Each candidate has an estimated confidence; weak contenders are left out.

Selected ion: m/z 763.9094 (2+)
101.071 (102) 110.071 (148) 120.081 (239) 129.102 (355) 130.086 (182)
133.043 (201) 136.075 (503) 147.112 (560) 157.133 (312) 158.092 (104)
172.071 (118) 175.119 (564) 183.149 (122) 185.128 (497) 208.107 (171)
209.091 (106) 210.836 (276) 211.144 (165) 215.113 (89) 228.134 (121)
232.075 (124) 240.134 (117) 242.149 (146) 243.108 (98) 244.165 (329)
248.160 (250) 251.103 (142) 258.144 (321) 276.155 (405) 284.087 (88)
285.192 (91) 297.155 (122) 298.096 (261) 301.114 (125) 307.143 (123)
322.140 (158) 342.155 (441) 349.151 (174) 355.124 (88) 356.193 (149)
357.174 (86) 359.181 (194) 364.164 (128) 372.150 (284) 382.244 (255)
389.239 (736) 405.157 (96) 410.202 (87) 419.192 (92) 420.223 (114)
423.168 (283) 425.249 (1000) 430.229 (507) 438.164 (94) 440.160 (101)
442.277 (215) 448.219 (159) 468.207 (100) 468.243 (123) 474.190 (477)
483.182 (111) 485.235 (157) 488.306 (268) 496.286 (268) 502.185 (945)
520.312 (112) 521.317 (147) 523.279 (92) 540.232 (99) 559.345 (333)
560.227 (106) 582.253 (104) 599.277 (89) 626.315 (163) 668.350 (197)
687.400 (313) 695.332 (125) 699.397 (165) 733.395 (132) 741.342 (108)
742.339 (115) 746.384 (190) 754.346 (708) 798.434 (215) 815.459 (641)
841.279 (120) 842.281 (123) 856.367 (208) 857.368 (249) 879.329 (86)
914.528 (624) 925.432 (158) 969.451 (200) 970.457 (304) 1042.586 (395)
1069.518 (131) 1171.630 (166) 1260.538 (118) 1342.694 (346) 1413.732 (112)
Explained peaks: no ion series assigned
Putative peptide: unassigned

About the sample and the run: The sample was sourced from Actinia fragacea. The protease here was trypsin. Instrument used: Q Exactive HF.